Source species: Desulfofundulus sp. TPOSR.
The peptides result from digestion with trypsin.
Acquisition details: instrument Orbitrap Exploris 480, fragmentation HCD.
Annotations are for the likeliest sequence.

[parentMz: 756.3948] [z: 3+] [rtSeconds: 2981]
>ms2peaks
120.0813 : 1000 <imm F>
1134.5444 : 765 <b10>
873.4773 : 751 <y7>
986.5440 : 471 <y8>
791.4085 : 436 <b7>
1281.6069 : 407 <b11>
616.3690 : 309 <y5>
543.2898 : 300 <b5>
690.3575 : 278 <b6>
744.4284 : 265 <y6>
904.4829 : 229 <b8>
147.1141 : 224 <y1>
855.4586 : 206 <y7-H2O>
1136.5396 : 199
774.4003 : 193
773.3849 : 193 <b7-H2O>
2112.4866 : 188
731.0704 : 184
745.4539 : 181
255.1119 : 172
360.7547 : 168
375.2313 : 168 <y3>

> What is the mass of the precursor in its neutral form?
2266.163 Da, obtained as 3 × (m/z − 1.00728).

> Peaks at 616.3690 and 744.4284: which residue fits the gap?
Delta = 128.0594; match: glutamine (Q) (residue mass 128.0586).

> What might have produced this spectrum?
IRSADFTLDDFLEQLQEVK
P(correct): 99%

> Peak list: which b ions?
b5, b6, b7, b8, b10 and b11.

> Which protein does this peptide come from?
Signal recognition particle protein (ffh, A0A1M6KU80, Desulfofundulus thermosubterraneus), residues 314 to 332.

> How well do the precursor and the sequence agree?
Compared with the calculated m/z (756.3900), the error amounts to +6.4 ppm.